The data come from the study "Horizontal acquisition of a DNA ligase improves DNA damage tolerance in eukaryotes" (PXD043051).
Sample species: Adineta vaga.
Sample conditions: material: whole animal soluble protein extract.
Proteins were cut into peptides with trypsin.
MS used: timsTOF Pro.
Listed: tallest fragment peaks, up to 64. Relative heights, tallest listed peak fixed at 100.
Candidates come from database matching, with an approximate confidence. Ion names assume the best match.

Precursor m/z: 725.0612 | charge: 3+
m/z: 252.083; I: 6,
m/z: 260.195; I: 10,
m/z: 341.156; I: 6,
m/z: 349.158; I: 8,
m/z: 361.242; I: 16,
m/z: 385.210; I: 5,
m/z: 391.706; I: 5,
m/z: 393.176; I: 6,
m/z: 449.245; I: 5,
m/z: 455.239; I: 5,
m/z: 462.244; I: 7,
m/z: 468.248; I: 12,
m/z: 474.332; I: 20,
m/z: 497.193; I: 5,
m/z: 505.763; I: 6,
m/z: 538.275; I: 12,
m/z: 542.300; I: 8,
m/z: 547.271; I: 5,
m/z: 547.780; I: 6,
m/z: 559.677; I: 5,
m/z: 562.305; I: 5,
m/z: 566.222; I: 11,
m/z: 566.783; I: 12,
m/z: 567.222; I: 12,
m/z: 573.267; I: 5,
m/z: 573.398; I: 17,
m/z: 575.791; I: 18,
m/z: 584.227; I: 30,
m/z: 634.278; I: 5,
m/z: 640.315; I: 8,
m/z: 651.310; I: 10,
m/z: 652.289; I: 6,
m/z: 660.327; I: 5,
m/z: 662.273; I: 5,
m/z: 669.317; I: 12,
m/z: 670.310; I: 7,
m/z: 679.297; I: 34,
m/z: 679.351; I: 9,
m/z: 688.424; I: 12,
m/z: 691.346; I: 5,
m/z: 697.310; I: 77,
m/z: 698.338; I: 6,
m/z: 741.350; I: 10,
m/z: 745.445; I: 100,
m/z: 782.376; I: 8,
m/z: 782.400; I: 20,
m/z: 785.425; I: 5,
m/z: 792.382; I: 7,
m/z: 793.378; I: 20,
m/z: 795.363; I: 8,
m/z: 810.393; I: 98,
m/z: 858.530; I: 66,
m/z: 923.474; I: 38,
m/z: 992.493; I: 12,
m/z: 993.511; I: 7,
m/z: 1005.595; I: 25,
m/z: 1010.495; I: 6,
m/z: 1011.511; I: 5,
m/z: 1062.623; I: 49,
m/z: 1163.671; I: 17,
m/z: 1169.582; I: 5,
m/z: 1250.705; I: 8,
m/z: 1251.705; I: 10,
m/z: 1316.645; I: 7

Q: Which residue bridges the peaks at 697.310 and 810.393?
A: The peaks are 113.083 apart, matching leucine or isoleucine (L/I) with residue mass 113.084.

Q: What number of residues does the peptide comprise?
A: 20 residues long.

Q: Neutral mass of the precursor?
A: 2172.162 Da, where the mass equals 3 times (m/z − 1.00728).

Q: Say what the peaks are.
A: 260.195 -> y2 | 349.158 -> b6^2 | 361.242 -> y3 | 385.210 -> int. LGDV | 393.176 -> int. STGF | 462.244 -> b8^2 | 474.332 -> y4 | 497.193 -> b4 | 505.763 -> b9^2 | 547.271 -> b10-H2O^2 | 566.222 -> b5-H2O | 573.398 -> y5 | 575.791 -> b11-H2O^2 | 584.227 -> b5 | 669.317 -> a6 | 679.297 -> b6-H2O | 688.424 -> y6 | 697.310 -> b6 | 745.445 -> y7 | 782.400 -> a7 | 792.382 -> b7-H2O | 793.378 -> b7-NH3 | 810.393 -> b7 | 858.530 -> y8 | 923.474 -> b8 | 992.493 -> b9-H2O | 1005.595 -> y9 | 1010.495 -> b9 | 1062.623 -> y10 | 1163.671 -> y11 | 1250.705 -> y12 | 1251.705 -> y12+i

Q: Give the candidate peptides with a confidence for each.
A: MHNNSLLLSTGFLGDVLTLK (confident)